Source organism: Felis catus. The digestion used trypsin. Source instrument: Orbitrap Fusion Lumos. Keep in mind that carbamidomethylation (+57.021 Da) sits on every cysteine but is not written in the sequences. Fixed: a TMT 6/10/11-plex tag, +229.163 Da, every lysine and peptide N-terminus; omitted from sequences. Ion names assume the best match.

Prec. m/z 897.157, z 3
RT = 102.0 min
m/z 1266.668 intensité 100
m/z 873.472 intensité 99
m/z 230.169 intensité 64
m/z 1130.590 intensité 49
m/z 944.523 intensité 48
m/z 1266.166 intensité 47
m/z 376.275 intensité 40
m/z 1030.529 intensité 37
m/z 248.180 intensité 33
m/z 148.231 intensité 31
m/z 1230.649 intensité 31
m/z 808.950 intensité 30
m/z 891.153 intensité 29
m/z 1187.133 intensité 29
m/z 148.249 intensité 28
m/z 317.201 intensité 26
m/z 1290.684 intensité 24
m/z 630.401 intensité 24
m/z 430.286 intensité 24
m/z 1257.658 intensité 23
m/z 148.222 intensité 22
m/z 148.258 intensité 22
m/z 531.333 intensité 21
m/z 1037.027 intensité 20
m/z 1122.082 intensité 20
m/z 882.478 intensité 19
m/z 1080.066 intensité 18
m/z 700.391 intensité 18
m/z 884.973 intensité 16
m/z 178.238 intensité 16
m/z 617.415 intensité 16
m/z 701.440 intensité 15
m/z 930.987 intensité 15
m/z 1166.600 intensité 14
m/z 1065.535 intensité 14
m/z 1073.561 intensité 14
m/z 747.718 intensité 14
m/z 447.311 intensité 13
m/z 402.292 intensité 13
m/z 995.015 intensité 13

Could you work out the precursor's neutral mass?
2688.449 Da, calculated as (m/z − 1.00728) × 3.

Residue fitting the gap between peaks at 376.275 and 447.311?
The residue mass of alanine (A) is 71.037, which matches the gap of 71.036.

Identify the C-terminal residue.
Lysine [K].

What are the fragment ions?
230.17 -> intact tag, 317.20 -> b1, 376.28 -> y1, 402.29 -> a2, 430.29 -> b2, 447.31 -> y2, 531.33 -> b3, 617.42 -> y4, 630.40 -> b4, 700.39 -> b11++, 701.44 -> b5, 808.95 -> y13++, 873.47 -> y14++, 891.15 -> p-H2O+++, 930.99 -> y15++, 944.52 -> b7, 995.02 -> y16++, 1030.53 -> y17++, 1037.03 -> b17++, 1065.54 -> b18++, 1073.56 -> b8, 1080.07 -> y18++, 1122.08 -> b19++, 1130.59 -> b9, 1187.13 -> y20++, 1290.68 -> y10

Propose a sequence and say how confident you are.
SITVAQDEGIRPNTTMEGLAK (secure, 99%)

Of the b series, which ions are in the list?
b1, b2, b3, b4, b5, b7, b8, b9, b11, b17, b18 and b19.

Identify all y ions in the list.
y1, y2, y4, y10, y13, y14, y15, y16, y17, y18 and y20.